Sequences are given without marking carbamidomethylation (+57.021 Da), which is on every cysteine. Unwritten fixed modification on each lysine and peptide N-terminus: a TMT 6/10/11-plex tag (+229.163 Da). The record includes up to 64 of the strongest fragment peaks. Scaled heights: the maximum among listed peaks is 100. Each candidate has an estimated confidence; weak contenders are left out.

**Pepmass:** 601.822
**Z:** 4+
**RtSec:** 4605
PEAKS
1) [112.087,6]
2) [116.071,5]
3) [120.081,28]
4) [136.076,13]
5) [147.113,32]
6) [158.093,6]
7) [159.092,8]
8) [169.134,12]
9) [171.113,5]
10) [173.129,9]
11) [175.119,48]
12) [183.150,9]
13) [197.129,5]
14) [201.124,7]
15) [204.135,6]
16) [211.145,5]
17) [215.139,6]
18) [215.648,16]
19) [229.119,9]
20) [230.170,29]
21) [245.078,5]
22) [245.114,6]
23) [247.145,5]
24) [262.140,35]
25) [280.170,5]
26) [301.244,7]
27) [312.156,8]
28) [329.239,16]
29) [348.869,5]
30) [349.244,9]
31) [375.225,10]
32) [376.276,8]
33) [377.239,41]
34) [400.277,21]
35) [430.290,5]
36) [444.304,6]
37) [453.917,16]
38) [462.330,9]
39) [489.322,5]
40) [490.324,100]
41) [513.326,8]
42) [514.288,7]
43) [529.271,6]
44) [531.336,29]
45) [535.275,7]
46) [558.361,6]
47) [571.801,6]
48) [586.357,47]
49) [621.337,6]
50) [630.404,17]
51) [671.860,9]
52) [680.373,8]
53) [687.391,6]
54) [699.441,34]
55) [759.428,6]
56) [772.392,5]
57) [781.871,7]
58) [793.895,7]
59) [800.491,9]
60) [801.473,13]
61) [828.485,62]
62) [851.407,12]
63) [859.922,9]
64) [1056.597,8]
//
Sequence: FLPVDEDTVDRLSEEVRR (high)
Mods: only the fixed ones
Theoretical neutral mass: 2403.2597 Da
Bond coverage: 9 of 17
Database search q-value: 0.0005
Organism: Drosophila melanogaster
Precursor neutral mass: 2403.259 Da
Stretches of unproven order: P3-V4, E6-D7, T8-D10, R11-E14, V16-R17
Annotation: {"immonium R-17": 112.087, "immonium F": 120.081, "y1-17": 158.093, "int. PV-28": 169.134, "int. TV-28": 173.129, "y1": 175.119, "int. LP-28": 183.150, "int. PV": 197.129, "int. TV": 201.124, "int. LP": 211.145, "y3^2": 215.648, "int. EV": 229.119, "whole tag": 230.170, "int. DE": 245.078, "y4^2": 280.170, "int. PVD": 312.156, "y8^3": 348.869, "a1": 349.244, "b1": 377.239, "y3": 430.290, "y11^3": 453.917, "a2": 462.330, "b2": 490.324, "y8-17^2": 514.288, "y13^3": 535.275, "y9-17^2": 571.801, "y10-17^2": 621.337, "y11-17^2": 671.860, "y11^2": 680.373, "y13-17^2": 793.895, "b5": 801.473, "y14-17^2": 851.407, "y14^2": 859.922}

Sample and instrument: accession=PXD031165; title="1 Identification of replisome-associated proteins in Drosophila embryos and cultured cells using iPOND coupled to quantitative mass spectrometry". Source organism: Drosophila melanogaster. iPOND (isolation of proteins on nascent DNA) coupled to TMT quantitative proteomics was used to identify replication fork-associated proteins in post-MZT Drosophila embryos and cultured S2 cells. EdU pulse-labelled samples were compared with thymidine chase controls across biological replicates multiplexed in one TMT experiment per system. Experimental condition: extract: iPOND streptavidin pull-down of EdU-labelled nascent chromatin; multiplexed conditions: EdU pulse and thymidine chase replicates. The peptides result from digestion with trypsin. Fragmentation used: HCD.